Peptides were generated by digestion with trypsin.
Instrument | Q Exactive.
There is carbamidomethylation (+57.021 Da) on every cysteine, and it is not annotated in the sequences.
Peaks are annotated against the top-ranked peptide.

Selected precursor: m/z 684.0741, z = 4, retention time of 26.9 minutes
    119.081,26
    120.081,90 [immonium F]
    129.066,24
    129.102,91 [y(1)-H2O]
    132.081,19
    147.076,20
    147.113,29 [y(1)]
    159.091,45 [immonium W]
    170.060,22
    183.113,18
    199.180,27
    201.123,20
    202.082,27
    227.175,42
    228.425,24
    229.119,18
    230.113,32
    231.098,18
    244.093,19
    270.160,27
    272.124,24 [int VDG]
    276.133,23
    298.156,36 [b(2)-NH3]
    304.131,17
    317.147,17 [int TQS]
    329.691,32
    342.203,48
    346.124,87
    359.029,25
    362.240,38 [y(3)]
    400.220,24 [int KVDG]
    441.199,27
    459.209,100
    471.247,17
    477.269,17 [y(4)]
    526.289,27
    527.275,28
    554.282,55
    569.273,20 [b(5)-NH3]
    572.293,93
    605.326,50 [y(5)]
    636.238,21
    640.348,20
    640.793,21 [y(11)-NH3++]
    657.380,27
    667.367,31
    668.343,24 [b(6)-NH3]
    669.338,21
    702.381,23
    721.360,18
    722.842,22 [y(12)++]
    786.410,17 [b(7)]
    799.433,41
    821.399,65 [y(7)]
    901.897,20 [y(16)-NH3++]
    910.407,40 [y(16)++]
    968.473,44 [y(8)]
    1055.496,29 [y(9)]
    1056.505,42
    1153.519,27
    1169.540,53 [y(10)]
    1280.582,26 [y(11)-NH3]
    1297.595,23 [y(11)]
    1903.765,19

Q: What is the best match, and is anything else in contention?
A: {"WKVDGVTQSSSNFQNSFTDQDSKK": 0.99}

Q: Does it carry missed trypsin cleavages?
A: The chain stayed uncut after K2 and K23, which makes 2.